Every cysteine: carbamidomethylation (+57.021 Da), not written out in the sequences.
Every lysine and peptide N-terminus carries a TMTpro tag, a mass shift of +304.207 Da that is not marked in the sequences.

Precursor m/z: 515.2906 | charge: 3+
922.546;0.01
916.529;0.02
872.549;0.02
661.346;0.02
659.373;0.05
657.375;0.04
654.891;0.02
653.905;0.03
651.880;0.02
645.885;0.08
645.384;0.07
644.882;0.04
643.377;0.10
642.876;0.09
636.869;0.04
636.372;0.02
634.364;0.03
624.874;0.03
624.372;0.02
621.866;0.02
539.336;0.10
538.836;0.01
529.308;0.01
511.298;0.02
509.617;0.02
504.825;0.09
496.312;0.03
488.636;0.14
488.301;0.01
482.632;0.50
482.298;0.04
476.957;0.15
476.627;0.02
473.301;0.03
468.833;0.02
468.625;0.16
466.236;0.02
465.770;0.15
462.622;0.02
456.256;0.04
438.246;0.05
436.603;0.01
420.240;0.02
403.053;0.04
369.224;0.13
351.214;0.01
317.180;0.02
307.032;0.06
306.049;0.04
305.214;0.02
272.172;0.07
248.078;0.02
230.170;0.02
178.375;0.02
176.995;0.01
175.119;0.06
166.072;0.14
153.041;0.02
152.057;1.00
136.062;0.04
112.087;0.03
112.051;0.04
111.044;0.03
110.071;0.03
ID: RKDS[Phospho]PPR
Chance of being right: 95%
Modifications: phosphorylation on S4
Theoretical neutral mass: 1542.8529 Da
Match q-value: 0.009
From protein: E3 ubiquitin-protein ligase RBBP6 (Rbbp6, P97868)
Position in protein: 1498-1504
Species: Mus musculus
Order taken from the database: R1-D3
Marked peaks: 112.087 imm. R-NH3; 175.119 y1; 272.172 y2; 305.214 whole tag; 351.214 y3-H2O; 369.224 y3; 438.246 y4-H3PO4; 482.632 p-H3PO4+++; 496.312 b3-NH3++; 504.825 b3++; 509.617 p-NH3+++; 539.336 b4-H3PO4++

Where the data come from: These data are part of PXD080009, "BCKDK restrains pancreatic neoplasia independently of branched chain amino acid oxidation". This one is from Mus musculus. The sample: material: pancreas tissue; extract: phosphopeptide enrichment (Fe-NTA). The enzyme used for digestion was trypsin. Which instrument and fragmentation? Orbitrap Fusion Lumos and HCD.